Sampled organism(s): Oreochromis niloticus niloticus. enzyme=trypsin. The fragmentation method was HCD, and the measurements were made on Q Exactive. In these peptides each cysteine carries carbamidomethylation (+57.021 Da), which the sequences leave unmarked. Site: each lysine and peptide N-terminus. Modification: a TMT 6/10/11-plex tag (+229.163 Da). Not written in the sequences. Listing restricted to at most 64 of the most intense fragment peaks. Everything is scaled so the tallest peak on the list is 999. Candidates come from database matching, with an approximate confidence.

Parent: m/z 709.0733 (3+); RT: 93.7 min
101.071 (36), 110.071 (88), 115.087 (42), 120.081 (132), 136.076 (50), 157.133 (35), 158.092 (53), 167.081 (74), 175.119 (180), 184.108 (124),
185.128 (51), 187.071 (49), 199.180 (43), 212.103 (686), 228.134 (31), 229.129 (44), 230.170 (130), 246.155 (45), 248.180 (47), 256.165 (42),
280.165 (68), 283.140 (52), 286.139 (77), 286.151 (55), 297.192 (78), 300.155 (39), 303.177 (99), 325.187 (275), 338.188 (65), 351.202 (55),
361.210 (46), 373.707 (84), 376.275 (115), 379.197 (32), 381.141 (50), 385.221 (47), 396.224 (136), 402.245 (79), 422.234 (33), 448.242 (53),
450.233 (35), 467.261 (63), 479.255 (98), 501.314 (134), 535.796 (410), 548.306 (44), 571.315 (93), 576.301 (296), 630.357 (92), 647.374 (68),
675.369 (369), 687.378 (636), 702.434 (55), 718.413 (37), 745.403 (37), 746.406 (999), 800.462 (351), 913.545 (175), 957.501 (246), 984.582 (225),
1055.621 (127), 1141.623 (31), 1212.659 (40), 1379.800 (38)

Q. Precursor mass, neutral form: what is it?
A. Take the m/z, subtract 1.00728, multiply what remains by 3, and you get 2124.198 Da.

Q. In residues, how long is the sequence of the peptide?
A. Its length is 19 residues.

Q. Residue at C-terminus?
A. R = arginine.

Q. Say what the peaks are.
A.
y(1) +R 175.119
y(2) +A 246.155
y(3) +G 303.177
y(4) +V 402.245
y(5) +V 501.314
y(6) +E 630.357
y(7) +G 687.378
y(8) +I 800.462
y(9) +L 913.545
y(10) +A 984.582
y(11) +A 1055.621
y(14) +PNL 1379.800
b(1) +M 361.210
b(2) +S 448.242
b(3) +Q 576.301
b(4) +V 675.369
b(5) +A 746.406
b(7) +PN 957.501
b(9) +LA 1141.623
b(10) +A 1212.659
y(1)-NH3 158.092
y(2)-NH3 229.129
y(3)-NH3 286.151
y(4)-NH3 385.221
a(3) 548.306
a(4) 647.374
a(5) 718.413
internal LA-CO 157.133
internal PN-CO 184.108
internal LA 185.128
internal GE 187.071
internal PN 212.103
internal QV 228.134
internal LAA 256.165
internal APN 283.140
internal GEV 286.139
internal IGE 300.155
internal PNL 325.187
internal QVAP 396.224
internal PNLAA 467.261
immonium Q 101.071
whole tag 230.170

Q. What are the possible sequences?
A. MSQVAPNLAALIGEVVGAR - very strong

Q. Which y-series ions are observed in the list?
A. y1, y2, y3, y4, y5, y6, y7, y8, y9, y10, y11 and y14.

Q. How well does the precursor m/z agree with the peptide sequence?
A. Error in ppm: +2.5 (calculated m/z 709.0715).

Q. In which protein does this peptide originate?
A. Nucleolar protein 56 (NOP56, I3KX47), residues 290 to 308.

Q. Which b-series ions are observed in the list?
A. b1, b2, b3, b4, b5, b7, b9 and b10.